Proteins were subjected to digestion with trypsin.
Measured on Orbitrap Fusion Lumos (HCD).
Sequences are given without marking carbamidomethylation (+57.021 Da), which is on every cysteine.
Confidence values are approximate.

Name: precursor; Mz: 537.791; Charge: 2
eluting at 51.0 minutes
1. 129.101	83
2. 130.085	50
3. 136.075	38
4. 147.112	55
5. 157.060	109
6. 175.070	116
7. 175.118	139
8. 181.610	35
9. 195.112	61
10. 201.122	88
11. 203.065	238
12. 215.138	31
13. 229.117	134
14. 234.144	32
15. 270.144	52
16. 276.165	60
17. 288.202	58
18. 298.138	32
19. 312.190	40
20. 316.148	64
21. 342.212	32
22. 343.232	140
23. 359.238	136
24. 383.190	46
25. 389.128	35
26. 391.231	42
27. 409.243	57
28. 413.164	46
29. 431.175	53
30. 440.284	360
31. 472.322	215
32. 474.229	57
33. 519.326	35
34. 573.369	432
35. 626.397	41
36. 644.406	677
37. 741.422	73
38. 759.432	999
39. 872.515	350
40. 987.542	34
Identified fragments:
mz,ion
175.070,a2
175.118,y1
201.122,internal DL-CO
203.065,b2
215.138,internal TL
229.117,internal DL
288.202,y2
298.138,b3-H2O
316.148,b3
342.212,y3-NH3
359.238,y3
413.164,b4-H2O
431.175,b4
472.322,y4
573.369,y5
626.397,y6-H2O
644.406,y6
741.422,y7-H2O
759.432,y7
872.515,y8
987.542,y9
Proposed sequence: SDLDATLALR
Certainty: 99%
PTMs: none | Chemical formula: C45H79N13O17 | Share of listed intensity explained: 74% | Bond coverage: 9 of 9 | Precursor neutral mass: 1073.567 Da | Residues the ladder does not order: none